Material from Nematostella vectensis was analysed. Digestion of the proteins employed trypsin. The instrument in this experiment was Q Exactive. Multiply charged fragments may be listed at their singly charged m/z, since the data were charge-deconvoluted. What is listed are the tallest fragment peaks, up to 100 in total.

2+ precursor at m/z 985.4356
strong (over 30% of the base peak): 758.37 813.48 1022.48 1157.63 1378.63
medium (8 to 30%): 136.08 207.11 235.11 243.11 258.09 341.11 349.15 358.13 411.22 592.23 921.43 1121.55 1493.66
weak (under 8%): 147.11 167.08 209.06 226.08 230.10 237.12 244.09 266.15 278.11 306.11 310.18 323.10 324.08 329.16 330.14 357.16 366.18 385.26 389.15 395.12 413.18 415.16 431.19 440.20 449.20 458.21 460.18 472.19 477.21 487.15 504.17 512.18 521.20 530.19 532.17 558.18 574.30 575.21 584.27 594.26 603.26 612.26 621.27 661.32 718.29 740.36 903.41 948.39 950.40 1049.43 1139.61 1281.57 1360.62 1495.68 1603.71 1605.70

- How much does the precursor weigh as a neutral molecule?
  1968.857 Da, from (m/z − 1.00728) × 2.

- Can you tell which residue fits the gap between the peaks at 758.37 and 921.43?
  A difference of 163.06 is observed; it matches tyrosine (Y), residue mass 163.06.

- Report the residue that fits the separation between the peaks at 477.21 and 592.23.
  Between the peaks lies a gap of 115.02, matching aspartate (D), for which the residue mass is 115.03.

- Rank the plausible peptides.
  {"AYNQDPC[+57.0215]VTYPSYTYK": "99%"}

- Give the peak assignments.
    136.08 immonium Y
  147.11 y1
  207.11 a2
  230.10 internal-PC[+57.0215]-CO
  235.11 b2
  243.11 internal-NQ
  244.09 internal-QD
  258.09 internal-PC[+57.0215]
  278.11 internal-YN
  310.18 y2
  349.15 b3
  357.16 internal-PC[+57.0215]V
  358.13 internal-NQD
  411.22 y3
  449.20 internal-TYPS
  458.21 internal-PC[+57.0215]VT
  460.18 b4-NH3
  477.21 b4
  521.20 internal-YNQD
  575.21 b5-NH3
  592.23 b5
  612.26 internal-PSYTY
  621.27 internal-PC[+57.0215]VTY
  661.32 y5
  740.36 y6-H2O
  758.37 y6
  921.43 y7
  948.39 b8
  1022.48 y8
  1049.43 b9
  1121.55 y9
  1360.62 y11-H2O
  1378.63 y11
  1493.66 y12
  1603.71 y13-H2O

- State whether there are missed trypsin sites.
  There are none.

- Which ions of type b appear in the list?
  b2, b3, b4, b5, b8 and b9.

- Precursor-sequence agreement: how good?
  m/z calculated: 985.4355. Resulting error: +0.1 ppm.